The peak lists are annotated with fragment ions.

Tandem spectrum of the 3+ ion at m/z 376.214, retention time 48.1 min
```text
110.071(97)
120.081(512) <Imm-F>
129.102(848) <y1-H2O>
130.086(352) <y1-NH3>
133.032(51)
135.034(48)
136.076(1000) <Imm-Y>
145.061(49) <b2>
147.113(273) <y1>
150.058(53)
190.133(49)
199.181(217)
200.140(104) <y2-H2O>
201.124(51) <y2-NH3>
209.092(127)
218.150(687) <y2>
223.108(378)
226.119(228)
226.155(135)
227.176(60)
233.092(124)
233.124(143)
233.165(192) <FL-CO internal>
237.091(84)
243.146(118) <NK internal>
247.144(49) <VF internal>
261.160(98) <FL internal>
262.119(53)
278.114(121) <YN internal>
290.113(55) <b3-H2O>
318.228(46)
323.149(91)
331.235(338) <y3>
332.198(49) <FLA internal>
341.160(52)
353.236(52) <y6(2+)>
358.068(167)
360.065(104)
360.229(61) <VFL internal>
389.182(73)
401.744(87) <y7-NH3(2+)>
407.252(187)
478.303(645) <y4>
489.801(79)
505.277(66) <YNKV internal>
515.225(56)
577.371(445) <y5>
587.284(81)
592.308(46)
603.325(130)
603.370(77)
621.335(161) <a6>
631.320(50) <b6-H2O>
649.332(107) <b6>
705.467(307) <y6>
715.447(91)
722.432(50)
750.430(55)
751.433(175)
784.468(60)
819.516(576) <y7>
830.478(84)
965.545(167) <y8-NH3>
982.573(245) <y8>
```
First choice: GSYNKVFLAK, probability 99%
Mods: none; Formula: C53H83N13O14; Bonds covered: 8 of 9; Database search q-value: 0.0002; Protein: 26S proteasome non-ATPase regulatory subunit 8 (PSMD8, P48556); Location: 239-248; Neutral mass: 1125.620 Da; Stretches of unproven order: G1-S2

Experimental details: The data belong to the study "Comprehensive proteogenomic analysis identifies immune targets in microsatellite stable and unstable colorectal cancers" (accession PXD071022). Taxonomy: Homo sapiens. Conditions of this sample: material: primary tumor tissue (colon); clinical group: gastrointestinal stromal tumor; extract: HLA class I peptides (W6/32 immunoprecipitation). The spectra come from peptides that were not subjected to protease digestion. The measurements were made on Orbitrap Ascend.